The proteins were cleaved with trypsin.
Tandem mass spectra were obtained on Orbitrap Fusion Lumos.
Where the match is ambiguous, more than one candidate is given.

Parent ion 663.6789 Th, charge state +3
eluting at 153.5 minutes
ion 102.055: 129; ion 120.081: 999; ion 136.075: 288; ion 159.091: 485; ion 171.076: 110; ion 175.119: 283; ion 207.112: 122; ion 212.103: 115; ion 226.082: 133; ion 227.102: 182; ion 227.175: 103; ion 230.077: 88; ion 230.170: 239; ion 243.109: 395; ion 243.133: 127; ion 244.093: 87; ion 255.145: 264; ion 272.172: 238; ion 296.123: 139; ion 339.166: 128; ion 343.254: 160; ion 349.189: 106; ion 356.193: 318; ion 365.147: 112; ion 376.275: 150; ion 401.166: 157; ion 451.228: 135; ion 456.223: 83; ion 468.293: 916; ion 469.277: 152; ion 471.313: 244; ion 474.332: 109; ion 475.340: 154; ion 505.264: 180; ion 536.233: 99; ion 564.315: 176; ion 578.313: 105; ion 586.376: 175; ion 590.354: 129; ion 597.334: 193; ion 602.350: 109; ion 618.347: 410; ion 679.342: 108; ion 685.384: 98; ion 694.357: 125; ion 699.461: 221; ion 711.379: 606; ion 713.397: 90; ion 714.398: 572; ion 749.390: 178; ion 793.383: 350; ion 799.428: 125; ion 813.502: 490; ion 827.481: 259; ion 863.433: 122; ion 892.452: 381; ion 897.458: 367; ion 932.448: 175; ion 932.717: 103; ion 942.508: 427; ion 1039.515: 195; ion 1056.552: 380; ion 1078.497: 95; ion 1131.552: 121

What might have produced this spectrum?
#1 NQLLLEFSFWNEPVPR (confidence 99%)

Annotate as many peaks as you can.
imm. E = 102.055 | imm. F = 120.081 | imm. W = 159.091 | y1 = 175.119 | b2-NH3 = 226.082 | b2 = 243.109 | y2-NH3 = 255.145 | y2 = 272.172 | b3-NH3 = 339.166 | b3 = 356.193 | y4 = 468.293 | b4 = 469.277 | y5 = 597.334 | y6-NH3 = 694.357 | y6 = 711.379 | y7 = 897.458 | y9 = 1131.552

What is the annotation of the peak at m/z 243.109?
You are looking at b2 at m/z 243.109, which corresponds to the first 2 residues (NQ), charge 1+.

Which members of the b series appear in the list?
b2, b3 and b4.